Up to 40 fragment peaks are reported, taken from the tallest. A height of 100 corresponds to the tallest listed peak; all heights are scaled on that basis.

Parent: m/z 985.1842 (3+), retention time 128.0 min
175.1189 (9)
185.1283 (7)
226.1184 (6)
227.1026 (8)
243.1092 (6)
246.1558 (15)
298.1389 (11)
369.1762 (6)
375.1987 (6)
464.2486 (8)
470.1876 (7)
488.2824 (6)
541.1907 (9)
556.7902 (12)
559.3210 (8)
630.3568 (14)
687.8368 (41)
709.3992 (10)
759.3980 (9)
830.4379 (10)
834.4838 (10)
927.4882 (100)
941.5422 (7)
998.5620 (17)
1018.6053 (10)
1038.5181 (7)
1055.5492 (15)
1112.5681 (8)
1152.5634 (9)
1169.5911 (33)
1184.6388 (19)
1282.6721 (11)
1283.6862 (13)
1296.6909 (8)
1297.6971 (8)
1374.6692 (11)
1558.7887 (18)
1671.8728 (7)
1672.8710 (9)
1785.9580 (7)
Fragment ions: 175.1189 = y1 +R; 246.1558 = y2 +A; 375.1987 = y3 +E; 488.2824 = y4 +L; 559.3210 = y5 +A; 630.3568 = y6 +A; 759.3980 = y7 +E; 830.4379 = y8 +A; 927.4882 = y9 +P; 464.2486 = y9(2+); 1055.5492 = y10 +Q; 1169.5911 = y11 +N; 1282.6721 = y12 +L; 185.1283 = b2 +IA; 709.3992 = b7; 1018.6053 = b10 +PLV; 1296.6909 = b12 +YD; 1558.7887 = b14 +FD; 1671.8728 = b15 +L; 1038.5181 = y10-NH3; 1152.5634 = y11-NH3; 226.1184 = internal QP; 227.1026 = internal PE; 243.1092 = internal NQ; 298.1389 = internal APE; 369.1762 = internal APEA; 541.1907 = internal YDFD; 1283.6862 = y12 isotope; 1297.6971 = b12 isotope; 1672.8710 = b15 isotope
Interpretation: IAPEAARPLVYDFDLLNQPAEAALEAR
Confidence: very high, 99%
PTMs: none
Theoretical neutral mass: 2952.5345 Da
Intensity explained: 74%
Neutral mass: 2952.531 Da
Stretches of unproven order: I1-A2, P3-R7, P8-V10, Y11-D12, F13-D14

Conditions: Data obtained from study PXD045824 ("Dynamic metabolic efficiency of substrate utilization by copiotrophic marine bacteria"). Species listed for the study: Alteromonas macleodii and Ruegeria pomeroyi DSS-3. Recorded for this sample: strain: DSS-3; material: cells; medium: glucose + acetate. Cleavage enzyme: trypsin. MS/MS acquired on Orbitrap Fusion.